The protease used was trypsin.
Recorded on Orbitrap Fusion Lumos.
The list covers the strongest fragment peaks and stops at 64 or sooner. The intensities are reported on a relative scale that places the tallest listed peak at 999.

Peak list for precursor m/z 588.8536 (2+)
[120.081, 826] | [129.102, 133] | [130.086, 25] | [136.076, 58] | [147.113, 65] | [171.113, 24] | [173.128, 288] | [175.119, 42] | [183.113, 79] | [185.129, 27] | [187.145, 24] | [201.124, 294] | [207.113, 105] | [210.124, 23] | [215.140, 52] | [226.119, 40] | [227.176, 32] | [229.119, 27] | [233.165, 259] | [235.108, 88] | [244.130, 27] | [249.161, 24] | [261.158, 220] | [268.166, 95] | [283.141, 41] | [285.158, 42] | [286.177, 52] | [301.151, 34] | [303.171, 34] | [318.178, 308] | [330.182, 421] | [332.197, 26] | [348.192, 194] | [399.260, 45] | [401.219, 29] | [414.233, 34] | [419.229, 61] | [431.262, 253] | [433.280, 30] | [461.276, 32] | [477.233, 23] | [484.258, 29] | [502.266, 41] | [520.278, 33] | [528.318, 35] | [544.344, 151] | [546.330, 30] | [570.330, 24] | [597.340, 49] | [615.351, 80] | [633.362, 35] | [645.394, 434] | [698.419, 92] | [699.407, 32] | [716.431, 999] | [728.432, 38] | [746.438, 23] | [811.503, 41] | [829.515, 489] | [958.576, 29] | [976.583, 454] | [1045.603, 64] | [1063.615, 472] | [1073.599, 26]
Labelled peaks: 147.11: y1, 716.43: y7, 829.52: y8, 976.58: y9, 1063.62: y10, 201.12: b2, 348.19: b3, 461.28: b4, 645.39: b6, 129.10: y1-H2O, 130.09: y1-NH3, 698.42: y7-H2O, 699.41: y7-NH3, 811.50: y8-H2O, 958.58: y9-H2O, 1045.60: y10-H2O, 183.11: b2-H2O, 330.18: b3-H2O, 173.13: a2, 433.28: a4, 185.13: LA internal, 207.11: SF-CO internal, 229.12: LD internal, 233.17: FL-CO internal, 235.11: SF internal, 261.16: FL internal, 332.20: FLA internal, 419.23: SFLA internal, 120.08: imm(F)
Suggested sequence: ISFLALDAAKK (confident)
Formula: C55H93N13O15
Precursor error: +1.1 ppm
Share of listed intensity explained: 77%
Bonds covered: 6 of 10
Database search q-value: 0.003
Measured neutral mass: 1175.693 Da